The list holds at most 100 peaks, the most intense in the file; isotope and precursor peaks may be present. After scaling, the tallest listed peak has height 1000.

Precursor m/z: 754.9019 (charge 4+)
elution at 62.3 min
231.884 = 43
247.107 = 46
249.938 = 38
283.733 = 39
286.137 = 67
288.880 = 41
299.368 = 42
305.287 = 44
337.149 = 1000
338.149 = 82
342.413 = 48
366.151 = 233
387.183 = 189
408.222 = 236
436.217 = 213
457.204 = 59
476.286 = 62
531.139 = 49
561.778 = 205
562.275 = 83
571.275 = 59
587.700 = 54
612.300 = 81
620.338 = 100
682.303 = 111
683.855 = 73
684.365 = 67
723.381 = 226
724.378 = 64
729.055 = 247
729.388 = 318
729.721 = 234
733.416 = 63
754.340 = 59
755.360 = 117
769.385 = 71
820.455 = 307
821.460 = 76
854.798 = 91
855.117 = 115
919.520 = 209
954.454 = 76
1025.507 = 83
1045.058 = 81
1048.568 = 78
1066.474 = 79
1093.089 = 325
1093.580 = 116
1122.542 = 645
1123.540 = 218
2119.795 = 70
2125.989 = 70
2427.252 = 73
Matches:
* EPQVYTLPPSRDELTKNQVSLTC[Carbamidomethyl]LVK picked at isotope +1	60%
Peaks accounted for: b3-H2O at 337.149 | b3-H2O iso1 at 338.149 | b4-H2O at 436.217 | y5 at 620.338 | y19^3 at 729.055 | y19^3 iso1 at 729.388 | y19^3 iso2 at 729.721 | y6 at 733.416 | y7 at 820.455 | y7 iso1 at 821.460 | y22^3 at 854.798 | y8 at 919.520 | b9 at 1025.507 | y19^2 at 1093.089

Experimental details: Sample origin: Homo sapiens. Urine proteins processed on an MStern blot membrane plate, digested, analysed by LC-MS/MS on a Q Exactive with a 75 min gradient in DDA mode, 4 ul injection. Sample details: material: urine; method: MStern blot, Q Exactive, 75 min gradient, DDA. The peptides result from digestion with trypsin. Acquired with HCD fragmentation.